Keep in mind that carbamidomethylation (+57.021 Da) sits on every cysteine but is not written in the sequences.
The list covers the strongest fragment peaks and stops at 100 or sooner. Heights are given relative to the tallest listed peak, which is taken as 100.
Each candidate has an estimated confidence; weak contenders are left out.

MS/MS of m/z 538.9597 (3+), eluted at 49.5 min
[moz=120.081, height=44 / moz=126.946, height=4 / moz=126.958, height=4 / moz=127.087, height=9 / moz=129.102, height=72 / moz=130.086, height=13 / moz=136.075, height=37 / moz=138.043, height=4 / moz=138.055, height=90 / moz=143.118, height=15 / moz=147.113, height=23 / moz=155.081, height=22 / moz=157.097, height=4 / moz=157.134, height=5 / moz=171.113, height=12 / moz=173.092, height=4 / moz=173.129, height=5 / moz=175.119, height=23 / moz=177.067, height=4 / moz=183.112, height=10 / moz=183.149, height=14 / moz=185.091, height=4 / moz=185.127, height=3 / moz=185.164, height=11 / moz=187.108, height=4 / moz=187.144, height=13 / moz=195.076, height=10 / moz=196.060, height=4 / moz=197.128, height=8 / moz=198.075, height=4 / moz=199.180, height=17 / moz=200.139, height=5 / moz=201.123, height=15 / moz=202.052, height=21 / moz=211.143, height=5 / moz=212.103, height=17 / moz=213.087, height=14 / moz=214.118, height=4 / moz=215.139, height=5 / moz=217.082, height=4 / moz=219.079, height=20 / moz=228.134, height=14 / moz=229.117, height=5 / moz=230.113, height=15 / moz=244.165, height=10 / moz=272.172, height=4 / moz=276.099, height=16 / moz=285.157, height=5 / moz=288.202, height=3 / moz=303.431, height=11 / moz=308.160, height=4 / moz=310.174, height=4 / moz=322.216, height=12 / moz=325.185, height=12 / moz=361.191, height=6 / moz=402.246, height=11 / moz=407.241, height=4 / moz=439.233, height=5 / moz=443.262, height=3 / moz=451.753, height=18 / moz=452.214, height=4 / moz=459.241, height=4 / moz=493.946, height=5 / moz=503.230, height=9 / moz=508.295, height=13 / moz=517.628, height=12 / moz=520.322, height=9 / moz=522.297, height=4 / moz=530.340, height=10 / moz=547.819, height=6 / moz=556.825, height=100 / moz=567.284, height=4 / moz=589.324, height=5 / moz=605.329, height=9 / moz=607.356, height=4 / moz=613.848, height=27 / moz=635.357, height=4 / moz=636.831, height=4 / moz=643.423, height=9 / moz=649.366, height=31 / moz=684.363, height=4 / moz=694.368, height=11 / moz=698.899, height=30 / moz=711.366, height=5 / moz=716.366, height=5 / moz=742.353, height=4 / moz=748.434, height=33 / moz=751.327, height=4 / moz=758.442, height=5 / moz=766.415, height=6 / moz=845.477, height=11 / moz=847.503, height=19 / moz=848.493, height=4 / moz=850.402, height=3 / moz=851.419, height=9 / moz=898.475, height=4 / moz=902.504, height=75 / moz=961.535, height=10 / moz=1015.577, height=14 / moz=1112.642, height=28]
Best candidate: AM[Oxidation]GLNPLGSDLKQVR, high, 99%
PTMs: oxidation on M2
Elemental formula: C68H119N21O22S
Calculated monoisotopic mass: 1613.8559 Da
Share of listed intensity explained: 41%
Bond coverage: 12 of 14
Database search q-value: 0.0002
Peak labels: 556.83 y10++; 902.50 y8+; 649.37 b7-CH4SO+; 698.90 y13++; 1112.64 y10+; 613.85 y11++; 175.12 y1+; 155.08 b2-CH4SO+; 219.08 b2+; 451.75 y8++; 212.10 b3-CH4SO+; 276.10 b3+; 1015.58 y9+; 508.30 y9++; 325.19 b4-CH4SO+; 322.22 y5++; 517.63 parent-CH4SO+++; 402.25 y3+; 845.48 y7+; 530.34 y4+; 605.33 y11-NH3++; 503.23 b5+; 643.42 y5+; 547.82 y10-H2O++; 758.44 y6+; 285.16 int(GLN)

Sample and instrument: Proteins were subjected to digestion with trypsin. Frag. method: HCD.